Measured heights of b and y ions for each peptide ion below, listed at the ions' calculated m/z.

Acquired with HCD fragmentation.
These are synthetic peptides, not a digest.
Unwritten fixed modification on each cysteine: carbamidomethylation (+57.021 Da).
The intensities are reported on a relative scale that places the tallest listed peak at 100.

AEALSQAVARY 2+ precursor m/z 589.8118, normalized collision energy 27
182.08 12 y1
201.09 45 b2
272.12 67 b3
338.18 6 y2
385.21 8 b4
409.22 18 y3
454.25 2 y8++
472.24 5 b5
489.77 5 y9++
499.27 2 b10++
508.29 19 y4
579.32 29 y5
671.34 4 b7
707.38 27 y6
794.42 100 y7
907.50 27 y8
978.54 38 y9
997.54 2 b10

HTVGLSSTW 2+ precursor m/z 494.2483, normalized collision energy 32
205.10 100 y1
239.11 38 b2
298.16 2 b6++
306.14 33 y2
338.18 9 b3
395.20 26 b4
508.29 38 b5
595.32 23 b6
682.35 9 b7
783.40 14 b8

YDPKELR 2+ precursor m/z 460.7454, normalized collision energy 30
175.12 2 y1
273.17 1 y4++
279.10 7 b2
288.20 7 y2
321.70 100 y5++
379.21 3 y6++
417.25 11 y3
545.34 12 y4
642.39 30 y5
757.42 2 y6

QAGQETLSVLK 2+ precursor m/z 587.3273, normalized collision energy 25
147.11 48 y1
200.10 47 b2
257.12 41 b3
260.20 57 y2
359.27 19 y3
385.18 6 b4
446.30 64 y4
459.27 7 y8++
487.78 13 y9++
514.23 3 b5
523.30 4 y10++
559.38 45 y5
615.27 1 b6
660.43 95 y6
728.36 1 b7
789.47 100 y7
914.46 2 b9
917.53 10 y8
974.55 86 y9
1027.54 2 b10
1045.59 17 y10

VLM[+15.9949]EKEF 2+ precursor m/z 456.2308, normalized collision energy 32
166.09 100 y1
213.16 31 b2
406.70 29 y6++
423.22 30 y3
552.27 21 y4
699.30 56 y5
812.39 37 y6

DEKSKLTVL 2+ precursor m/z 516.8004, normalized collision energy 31
132.10 100 y1
231.17 65 y2
245.08 47 b2
373.17 16 b3
394.77 50 y7++
401.72 37 b7++
451.25 73 b8++
459.29 36 y8++
573.40 24 y5
588.30 25 b5
660.43 76 y6
701.38 40 b6
788.52 55 y7
802.43 72 b7
901.50 55 b8

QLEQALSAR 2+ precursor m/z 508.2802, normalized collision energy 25
175.12 9 y1
223.64 1 y4++
242.15 26 b2
246.16 18 y2
323.19 10 y6++
333.19 91 y3
371.19 22 b3
387.71 7 y7++
444.25 2 y8++
446.27 74 y4
517.31 92 y5
570.29 2 b5
645.37 59 y6
683.37 1 b6
774.41 100 y7
887.49 11 y8

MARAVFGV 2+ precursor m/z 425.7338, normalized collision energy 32
118.09 64 y1
175.11 86 y2
322.18 9 y3
338.68 2 b6++
359.19 22 b3
430.22 28 b4
492.28 8 y5
529.29 100 b5
676.36 72 b6
719.42 31 y7
733.38 94 b7

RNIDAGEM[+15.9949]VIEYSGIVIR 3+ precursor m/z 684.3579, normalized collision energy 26
175.12 7 y1
288.20 8 y2
378.69 5 b7++
384.24 4 b3
387.27 15 y3
404.24 4 y7++
452.20 74 b8++
499.26 10 b4
500.36 9 y4
501.74 44 b9++
525.30 4 y9++
557.38 40 y5
558.28 17 b10++
570.30 11 b5
622.80 18 b11++
627.32 7 b6
644.41 47 y6
648.36 1 y11++
704.33 8 b12++
747.85 5 b13++
756.36 26 b7
807.47 73 y7
832.90 1 b15++
882.44 1 b16++
903.40 61 b8
936.51 100 y8
1002.47 63 b9
1049.60 38 y9
1115.55 14 b10
1148.67 7 y10
1244.59 12 b11